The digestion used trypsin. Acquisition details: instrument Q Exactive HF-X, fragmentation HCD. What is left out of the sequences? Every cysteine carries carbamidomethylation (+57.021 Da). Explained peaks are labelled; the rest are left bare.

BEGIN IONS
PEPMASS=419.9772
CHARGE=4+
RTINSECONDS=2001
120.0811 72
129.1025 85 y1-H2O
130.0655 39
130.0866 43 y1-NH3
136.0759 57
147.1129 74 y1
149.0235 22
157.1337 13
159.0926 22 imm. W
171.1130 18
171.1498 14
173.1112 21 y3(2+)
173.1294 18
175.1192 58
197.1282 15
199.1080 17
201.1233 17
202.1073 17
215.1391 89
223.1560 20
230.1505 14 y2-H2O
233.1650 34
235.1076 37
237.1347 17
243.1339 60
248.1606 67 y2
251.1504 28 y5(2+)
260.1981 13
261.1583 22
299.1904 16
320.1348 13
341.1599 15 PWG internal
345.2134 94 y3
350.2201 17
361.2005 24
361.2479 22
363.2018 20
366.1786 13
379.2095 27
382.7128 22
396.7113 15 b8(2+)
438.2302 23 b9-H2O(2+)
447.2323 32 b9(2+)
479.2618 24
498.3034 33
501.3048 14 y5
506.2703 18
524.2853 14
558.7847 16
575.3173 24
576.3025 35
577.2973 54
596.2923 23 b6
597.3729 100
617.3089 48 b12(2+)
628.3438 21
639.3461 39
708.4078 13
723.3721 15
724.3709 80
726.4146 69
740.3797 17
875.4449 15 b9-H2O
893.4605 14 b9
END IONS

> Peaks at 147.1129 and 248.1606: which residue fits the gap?
Taking the difference yields 101.0477, in agreement with threonine (T), residue mass 101.0477.

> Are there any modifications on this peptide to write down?
No.

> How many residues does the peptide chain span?
The peptide has 16 residues.

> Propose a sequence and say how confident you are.
TSGGRHPVTPWGVPTK, 99%

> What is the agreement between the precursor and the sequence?
The calculated m/z is 419.9771, so the error is +0.2 ppm.

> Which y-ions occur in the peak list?
y1, y2, y3 and y5.

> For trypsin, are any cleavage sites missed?
Count: 1. Location: after R5.